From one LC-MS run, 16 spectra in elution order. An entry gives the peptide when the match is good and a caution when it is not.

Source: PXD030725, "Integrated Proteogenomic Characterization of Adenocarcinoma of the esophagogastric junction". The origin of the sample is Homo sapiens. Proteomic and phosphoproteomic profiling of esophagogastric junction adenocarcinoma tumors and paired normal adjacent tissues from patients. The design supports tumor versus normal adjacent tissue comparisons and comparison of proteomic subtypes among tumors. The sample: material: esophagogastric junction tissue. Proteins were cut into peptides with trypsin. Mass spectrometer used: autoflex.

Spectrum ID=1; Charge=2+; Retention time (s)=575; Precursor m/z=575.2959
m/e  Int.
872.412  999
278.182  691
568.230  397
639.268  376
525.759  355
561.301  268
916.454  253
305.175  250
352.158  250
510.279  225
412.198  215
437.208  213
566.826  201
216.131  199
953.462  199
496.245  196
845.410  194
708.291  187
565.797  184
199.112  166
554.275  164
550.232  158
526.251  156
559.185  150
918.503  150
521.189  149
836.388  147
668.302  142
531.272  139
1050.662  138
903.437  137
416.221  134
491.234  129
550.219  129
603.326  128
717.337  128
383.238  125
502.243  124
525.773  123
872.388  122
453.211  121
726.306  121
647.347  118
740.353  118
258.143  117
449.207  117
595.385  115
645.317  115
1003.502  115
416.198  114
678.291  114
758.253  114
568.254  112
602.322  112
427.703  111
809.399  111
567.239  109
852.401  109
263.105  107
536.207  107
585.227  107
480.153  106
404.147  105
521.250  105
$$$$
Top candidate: VPVHDVT[Dehydrated]DASK 45%; or VPVHDVTD[Dehydrated]ASK 35%; or VPVHD[Dehydrated]VTDASK 5%
Assigned peaks (top candidate): b3-H2O 278.182; y10++ 525.759; b9 916.454; y3 305.175; VHD internal 352.158; y2-H2O 216.131; y9 953.462; b8 845.410; y8-H2O 836.388; y7 717.337; b10++ 502.243; b6 647.347; y8++ 427.703

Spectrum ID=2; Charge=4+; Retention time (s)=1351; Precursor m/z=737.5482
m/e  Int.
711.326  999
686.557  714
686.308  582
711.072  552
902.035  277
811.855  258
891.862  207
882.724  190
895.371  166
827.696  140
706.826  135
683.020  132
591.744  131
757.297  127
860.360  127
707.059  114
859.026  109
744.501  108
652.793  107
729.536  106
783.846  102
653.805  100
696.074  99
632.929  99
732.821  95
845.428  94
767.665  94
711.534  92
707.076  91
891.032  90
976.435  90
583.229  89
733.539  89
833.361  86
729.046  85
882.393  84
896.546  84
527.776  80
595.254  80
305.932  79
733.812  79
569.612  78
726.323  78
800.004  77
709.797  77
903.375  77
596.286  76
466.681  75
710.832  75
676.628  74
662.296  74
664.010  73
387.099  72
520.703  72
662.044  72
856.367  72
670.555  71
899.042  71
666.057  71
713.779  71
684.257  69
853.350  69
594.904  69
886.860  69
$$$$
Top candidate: DQEC[Carbamidomethyl]DKFNQC[Carbamidomethyl]GTC[Carbamidomethyl]N[Deamidated]EFKEC[Carbamidomethyl]HAIR 30%
Assigned peaks: y21+++ 902.035; y13++ 811.855; y14++ 891.862; y20+++ 859.026; y10++ 652.793; y11++ 732.821; b9++ 583.229

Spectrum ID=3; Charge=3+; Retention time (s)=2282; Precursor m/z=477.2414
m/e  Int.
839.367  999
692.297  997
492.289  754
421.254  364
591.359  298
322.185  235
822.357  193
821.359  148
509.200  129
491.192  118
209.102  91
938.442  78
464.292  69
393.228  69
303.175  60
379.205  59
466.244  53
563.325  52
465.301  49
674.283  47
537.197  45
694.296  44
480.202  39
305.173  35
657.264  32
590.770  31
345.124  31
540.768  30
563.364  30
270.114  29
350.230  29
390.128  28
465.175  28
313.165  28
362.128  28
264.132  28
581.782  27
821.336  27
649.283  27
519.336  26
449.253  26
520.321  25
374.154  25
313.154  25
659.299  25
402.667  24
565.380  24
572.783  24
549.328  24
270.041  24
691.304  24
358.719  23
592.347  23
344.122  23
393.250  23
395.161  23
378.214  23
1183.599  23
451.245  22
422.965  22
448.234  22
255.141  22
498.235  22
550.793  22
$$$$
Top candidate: AHLVAVFN[Ammonia-loss]EYQR 75%
Assigned peaks: y6 839.367; y5 692.297; b5 492.289; b4 421.254; b6 591.359; b3 322.185; y6-NH3 822.357; y6-H2O 821.359; b2 209.102; y7 938.442; y2 303.175; y3 466.244; y5-H2O 674.283; FN[Ammonia-loss]EY internal 537.197; a6 563.364; N[Ammonia-loss]EY internal 390.128

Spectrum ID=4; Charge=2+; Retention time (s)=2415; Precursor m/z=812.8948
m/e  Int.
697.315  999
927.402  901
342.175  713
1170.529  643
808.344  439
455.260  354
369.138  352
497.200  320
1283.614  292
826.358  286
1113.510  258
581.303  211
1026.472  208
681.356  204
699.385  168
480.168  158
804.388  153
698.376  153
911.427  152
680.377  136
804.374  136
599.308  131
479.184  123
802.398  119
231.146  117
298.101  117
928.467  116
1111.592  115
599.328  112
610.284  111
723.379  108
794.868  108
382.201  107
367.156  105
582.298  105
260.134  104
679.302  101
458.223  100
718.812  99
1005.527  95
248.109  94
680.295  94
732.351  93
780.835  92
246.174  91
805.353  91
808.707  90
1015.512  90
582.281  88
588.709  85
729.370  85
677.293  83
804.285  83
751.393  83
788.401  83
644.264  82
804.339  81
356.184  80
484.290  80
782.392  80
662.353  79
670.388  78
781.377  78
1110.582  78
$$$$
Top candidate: VNQIGSVTESIQAC[Trioxidation]K 45%; or VNQIGSVTESLQAC[Trioxidation]K 45%
Assigned peaks (top candidate): y6 697.315; y8 927.402; b3 342.175; y11 1170.529; y7-H2O 808.344; b4 455.260; y3 369.138; y4 497.200; y12 1283.614; y7 826.358; y10 1113.510; b6-H2O 581.303; y9 1026.472; b7-NH3 681.356; y4-NH3 480.168; precursor-NH3++ 804.388; b7 698.376; b7-H2O 680.377; b6 599.308; y2 298.101; b9 928.467; y5 610.284; y6-H2O 679.302; ESIQ internal 458.223; y6-NH3 680.295; b10 1015.512; b6-NH3 582.281; b8-NH3 782.392; a7 670.388; b11-H2O 1110.582

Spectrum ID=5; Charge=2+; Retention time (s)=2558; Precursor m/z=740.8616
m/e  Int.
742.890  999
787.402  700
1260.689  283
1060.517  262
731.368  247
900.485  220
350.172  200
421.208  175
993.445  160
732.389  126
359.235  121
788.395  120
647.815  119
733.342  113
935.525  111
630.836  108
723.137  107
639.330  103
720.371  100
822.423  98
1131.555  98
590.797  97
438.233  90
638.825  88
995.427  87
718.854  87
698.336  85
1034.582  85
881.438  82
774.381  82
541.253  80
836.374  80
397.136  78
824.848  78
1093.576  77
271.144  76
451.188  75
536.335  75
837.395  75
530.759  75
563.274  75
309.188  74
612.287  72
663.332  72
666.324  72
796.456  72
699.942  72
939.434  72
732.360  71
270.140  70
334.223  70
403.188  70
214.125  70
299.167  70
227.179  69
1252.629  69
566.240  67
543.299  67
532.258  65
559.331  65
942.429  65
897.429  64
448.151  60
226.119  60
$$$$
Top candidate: SVYAC[Carbamidomethyl]LGNDAAAIR 90%
Assigned peaks: y8 787.402; y10 1060.517; y9 900.485; b3 350.172; b4 421.208; y3 359.235; y12++ 647.815; b7-H2O 733.342; y11 1131.555; y10++ 530.759; precursor-NH3++ 732.360

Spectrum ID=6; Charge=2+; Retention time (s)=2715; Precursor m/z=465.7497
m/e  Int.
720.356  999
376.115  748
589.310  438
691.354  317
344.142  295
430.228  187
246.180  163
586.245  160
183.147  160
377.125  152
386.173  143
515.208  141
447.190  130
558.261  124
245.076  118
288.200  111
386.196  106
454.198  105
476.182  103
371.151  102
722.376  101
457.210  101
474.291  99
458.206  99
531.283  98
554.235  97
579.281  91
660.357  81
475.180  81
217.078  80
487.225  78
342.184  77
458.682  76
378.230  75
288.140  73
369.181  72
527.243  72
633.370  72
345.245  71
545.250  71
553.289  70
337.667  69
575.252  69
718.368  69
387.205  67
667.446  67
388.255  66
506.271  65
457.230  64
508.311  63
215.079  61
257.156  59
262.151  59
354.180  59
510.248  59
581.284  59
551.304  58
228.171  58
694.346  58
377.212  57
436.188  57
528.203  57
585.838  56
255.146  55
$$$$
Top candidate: [Delta:H(2)C(2)]-ALMDEVVK 90%
Assigned peaks: y6 720.356; MDE internal 376.115; DEV internal 344.142; y2 246.180; a2 183.147; b4 457.210; y4 474.291; b3 342.184; y3 345.245; y2-H2O 228.171

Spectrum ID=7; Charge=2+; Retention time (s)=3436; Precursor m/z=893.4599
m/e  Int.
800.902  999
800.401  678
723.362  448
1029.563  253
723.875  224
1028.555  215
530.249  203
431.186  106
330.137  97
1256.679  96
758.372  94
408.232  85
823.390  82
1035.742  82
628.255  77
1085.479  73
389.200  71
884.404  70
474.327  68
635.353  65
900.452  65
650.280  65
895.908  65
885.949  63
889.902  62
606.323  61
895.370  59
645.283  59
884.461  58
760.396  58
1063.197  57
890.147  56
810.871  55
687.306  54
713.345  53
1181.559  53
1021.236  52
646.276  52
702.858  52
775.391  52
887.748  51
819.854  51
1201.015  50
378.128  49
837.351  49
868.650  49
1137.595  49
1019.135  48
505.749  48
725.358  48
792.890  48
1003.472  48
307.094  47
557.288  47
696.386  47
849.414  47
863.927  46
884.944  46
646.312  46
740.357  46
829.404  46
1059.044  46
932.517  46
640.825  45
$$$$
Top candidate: SNQTVDIPENVDITLK 80%
Assigned peaks: y9 isotope 1029.563; y9 1028.555; b5 530.249; b4 431.186; b3 330.137; y11 1256.679; b7 758.372; b6-NH3 628.255; y4 474.327; b6 645.283; precursor-H2O++ 884.461; precursor-NH3++ 884.944; b7-H2O 740.357

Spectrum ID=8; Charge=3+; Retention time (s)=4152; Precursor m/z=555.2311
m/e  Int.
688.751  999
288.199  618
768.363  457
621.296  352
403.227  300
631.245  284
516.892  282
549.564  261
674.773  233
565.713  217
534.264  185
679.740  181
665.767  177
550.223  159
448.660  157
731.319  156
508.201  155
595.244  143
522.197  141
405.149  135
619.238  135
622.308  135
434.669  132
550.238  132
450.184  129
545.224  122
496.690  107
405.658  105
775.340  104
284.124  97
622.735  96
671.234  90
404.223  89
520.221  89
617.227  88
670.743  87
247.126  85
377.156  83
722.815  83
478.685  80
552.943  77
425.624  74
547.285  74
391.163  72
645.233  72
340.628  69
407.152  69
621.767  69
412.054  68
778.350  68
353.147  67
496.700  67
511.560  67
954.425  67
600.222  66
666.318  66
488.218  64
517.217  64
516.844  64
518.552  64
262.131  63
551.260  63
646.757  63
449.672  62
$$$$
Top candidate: DSLLQDGEFSMDLR and a calcium ion in place of two protons (+37.947 Da), position not fixed by the fragments 90%
Assigned peaks: y2 288.199; y6 768.363; y5 621.296; y3 403.227; y13+++ 516.892; y11++ 674.773; y4 534.264; y11-H2O++ 665.767; y12++ 731.319; y11+++ 450.184; y8++ 496.690

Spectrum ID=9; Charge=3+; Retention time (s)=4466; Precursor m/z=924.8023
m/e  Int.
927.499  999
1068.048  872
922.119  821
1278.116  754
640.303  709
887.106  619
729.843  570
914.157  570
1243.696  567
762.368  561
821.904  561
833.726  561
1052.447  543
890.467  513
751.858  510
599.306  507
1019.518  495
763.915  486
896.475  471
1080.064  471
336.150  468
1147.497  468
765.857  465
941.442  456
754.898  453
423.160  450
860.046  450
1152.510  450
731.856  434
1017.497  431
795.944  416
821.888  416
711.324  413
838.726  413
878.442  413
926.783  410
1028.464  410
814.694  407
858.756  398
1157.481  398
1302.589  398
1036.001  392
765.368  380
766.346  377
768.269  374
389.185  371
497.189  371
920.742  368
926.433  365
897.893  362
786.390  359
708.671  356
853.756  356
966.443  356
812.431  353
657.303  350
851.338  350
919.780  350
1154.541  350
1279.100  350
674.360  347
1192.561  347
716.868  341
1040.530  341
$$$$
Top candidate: LPGAWDPAAHQGGN[Deamidated]GVLLEGELIDVSR 20%; or RDVFLERGEVM[Oxidation]NLLMFLSTWDGK 10%
Assigned peaks (top candidate): b6 640.303; y26+++ 887.106; y11 1243.696; b17++ 821.904; b18++ 878.442; b21++ 1036.001; b16++ 765.368

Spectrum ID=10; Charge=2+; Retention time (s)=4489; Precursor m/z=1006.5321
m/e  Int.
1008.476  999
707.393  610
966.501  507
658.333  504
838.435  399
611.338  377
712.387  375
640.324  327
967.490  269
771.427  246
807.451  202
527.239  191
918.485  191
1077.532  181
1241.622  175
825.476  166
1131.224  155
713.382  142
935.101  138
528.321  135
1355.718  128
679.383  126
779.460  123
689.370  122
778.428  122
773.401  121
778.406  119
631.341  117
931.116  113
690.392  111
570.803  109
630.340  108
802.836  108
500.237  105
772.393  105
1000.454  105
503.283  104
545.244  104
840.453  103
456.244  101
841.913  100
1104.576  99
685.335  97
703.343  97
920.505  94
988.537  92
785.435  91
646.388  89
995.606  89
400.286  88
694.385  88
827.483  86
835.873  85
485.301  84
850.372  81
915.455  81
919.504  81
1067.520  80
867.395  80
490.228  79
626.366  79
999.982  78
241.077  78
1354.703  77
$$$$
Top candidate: LSDQTILFQGAGEAALGIAH 80%
Assigned peaks: y11 966.501; b6 658.333; y9 838.435; b6-H2O 640.324; b7 771.427; b5-H2O 527.239; b8 918.485; y12-NH3 1077.532; y13 1241.622; a6 630.340; b5 545.244; y14 1354.703

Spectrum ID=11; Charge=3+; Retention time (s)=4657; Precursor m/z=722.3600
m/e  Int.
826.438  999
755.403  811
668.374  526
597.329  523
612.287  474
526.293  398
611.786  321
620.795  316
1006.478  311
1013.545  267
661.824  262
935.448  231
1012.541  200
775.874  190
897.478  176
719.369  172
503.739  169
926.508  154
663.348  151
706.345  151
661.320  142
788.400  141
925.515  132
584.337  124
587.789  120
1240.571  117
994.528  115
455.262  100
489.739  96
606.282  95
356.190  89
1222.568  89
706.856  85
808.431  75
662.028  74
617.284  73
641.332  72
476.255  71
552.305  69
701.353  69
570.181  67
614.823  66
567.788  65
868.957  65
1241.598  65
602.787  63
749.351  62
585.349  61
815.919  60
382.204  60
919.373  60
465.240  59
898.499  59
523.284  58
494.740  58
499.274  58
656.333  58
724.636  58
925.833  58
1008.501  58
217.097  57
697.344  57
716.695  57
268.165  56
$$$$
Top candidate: KNFESLSEAFSVASAAAVLSH 99%
Assigned peaks: y9 826.438; y8 755.403; y7 668.374; y6 597.329; b11-NH3++ 612.287; y5 526.293; b11-H2O++ 611.786; b11++ 620.795; b9 1006.478; b12-NH3++ 661.824; b8 935.448; y11 1012.541; b15-H2O++ 775.874; b6 719.369; b9++ 503.739; b12-H2O++ 661.320; b7-H2O 788.400; y10 925.515; b11 1240.571; y11-H2O 994.528; y4 455.262; b5 606.282; y3 356.190; b11-H2O 1222.568; y9-H2O 808.431; b6-H2O 701.353; b14++ 749.351; b9-H2O++ 494.740; b13-NH3++ 697.344; precursor-NH3+++ 716.695

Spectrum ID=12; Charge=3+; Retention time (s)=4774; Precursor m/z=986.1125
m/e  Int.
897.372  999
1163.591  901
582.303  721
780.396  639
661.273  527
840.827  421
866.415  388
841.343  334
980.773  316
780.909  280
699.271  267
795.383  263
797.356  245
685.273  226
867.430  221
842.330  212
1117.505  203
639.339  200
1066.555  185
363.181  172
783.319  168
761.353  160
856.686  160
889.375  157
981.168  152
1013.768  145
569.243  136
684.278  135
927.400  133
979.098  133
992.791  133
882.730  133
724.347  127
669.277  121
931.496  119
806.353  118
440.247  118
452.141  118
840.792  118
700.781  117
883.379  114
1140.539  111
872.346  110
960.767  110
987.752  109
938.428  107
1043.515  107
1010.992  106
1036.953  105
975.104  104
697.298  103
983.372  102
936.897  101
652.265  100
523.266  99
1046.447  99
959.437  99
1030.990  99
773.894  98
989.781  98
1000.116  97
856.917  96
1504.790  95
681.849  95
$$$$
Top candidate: SHC[Carbamidomethyl]IAEVEND[Dehydrated]EMPADLPSLAADFVESK 20%; or SHC[Carbamidomethyl]IAEVENDE[Dehydrated]MPADLPSLAADFVESK 10%; or SHC[Carbamidomethyl]IAEVE[Dehydrated]NDEMPADLPSLAADFVESK 10%
Assigned peaks (top candidate): b16++ 897.372; y11 1163.591; y11++ 582.303; y15++ 780.396; b15++ 840.827; y8 866.415; b12++ 699.271; y7 795.383; b7 797.356; y10 1066.555; y3 363.181; b14++ 783.319; b5 569.243; y6 724.347; PSLAA internal 440.247; b19-H2O++ 1036.953; b17-H2O++ 936.897

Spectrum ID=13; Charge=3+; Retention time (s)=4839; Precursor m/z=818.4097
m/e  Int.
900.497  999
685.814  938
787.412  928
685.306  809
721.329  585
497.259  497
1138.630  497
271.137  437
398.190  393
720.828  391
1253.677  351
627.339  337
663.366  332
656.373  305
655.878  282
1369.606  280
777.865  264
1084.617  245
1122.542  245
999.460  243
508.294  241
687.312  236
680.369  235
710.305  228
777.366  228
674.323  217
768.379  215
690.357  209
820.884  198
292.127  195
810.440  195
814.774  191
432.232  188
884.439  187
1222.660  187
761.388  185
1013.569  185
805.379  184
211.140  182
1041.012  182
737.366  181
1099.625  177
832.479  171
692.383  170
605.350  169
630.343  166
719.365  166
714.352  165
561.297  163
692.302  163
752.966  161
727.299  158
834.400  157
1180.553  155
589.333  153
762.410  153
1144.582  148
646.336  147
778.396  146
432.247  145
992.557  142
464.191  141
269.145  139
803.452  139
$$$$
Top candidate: PIYGGWLLLAPDGTDFDNPVHR 90%
Assigned peaks: b8 900.497; y12++ isotope 685.814; b7 787.412; y12++ 685.306; y13++ isotope 721.329; y13++ 720.828; y12 1369.606; y14++ isotope 777.865; b10 1084.617; y8 999.460; y4 508.294; y14++ 777.366; b6 674.323; y7 884.439; b9 1013.569; b2 211.140; y6 737.366; y6-H2O 719.365; a6 646.336; YGGW internal 464.191

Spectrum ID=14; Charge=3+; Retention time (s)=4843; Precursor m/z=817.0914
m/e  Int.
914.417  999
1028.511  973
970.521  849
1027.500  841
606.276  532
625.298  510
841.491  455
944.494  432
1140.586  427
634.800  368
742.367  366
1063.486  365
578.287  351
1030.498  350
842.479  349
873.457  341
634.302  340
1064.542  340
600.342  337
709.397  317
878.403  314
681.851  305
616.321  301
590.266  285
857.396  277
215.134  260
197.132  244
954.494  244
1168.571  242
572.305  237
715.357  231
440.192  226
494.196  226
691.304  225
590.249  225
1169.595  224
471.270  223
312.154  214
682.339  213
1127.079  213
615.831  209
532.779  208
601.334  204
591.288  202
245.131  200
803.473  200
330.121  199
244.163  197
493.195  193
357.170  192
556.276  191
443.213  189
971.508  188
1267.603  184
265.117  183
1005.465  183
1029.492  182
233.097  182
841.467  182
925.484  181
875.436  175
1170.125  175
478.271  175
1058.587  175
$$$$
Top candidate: unknown

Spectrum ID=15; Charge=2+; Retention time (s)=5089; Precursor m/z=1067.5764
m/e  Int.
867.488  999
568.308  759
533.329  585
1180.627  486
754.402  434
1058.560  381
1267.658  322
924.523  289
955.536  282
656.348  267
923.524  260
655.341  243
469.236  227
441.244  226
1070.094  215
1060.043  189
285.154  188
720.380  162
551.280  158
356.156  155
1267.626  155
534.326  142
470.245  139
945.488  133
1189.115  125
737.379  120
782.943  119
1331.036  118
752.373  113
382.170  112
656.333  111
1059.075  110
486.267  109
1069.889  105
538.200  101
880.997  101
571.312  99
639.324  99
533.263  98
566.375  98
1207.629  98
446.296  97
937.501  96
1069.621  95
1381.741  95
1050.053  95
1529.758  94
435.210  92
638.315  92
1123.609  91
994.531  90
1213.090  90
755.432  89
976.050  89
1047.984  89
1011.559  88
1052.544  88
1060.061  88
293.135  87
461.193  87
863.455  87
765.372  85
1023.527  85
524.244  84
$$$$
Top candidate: PSGNLVSVLSGAEGSFVSSLVK 99%
Assigned peaks: b9 867.488; b6 568.308; y5 533.329; y12 1180.627; b8 754.402; precursor-H2O++ 1058.560; y13 1267.658; y9 isotope 924.523; y9 923.524; b7 655.341; b5 469.236; a5 441.244; GNL internal 285.154; b6-NH3 551.280; b4 356.156; b8-NH3 737.379; precursor-NH3++ 1059.075; y18-H2O++ 880.997; y4 446.296; b10-NH3 937.501; b7-NH3 638.315; y11 1123.609; b11-NH3 994.531; b11 1011.559; y10 1052.544

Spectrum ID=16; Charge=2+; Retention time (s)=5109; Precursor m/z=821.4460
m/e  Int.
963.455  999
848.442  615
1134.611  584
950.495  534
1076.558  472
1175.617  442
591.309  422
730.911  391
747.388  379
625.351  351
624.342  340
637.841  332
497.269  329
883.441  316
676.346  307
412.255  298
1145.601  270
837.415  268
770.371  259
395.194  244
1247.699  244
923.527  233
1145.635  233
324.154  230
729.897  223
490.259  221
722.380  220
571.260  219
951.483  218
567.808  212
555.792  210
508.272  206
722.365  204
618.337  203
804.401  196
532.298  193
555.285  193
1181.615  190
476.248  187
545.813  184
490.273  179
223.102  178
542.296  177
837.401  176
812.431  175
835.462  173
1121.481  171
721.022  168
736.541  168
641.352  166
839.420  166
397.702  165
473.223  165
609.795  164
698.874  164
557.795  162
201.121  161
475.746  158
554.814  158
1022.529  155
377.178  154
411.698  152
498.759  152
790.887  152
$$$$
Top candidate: IAPNTPQLADIIATGF 90%
Assigned peaks: b11 1134.611; b5 497.269; y4 395.194; b12 1247.699; y11 1145.635; y3 324.154; b7 722.380; y5 508.272; y5-H2O 490.273; precursor-H2O++ 812.431; b8 835.462; y4-H2O 377.178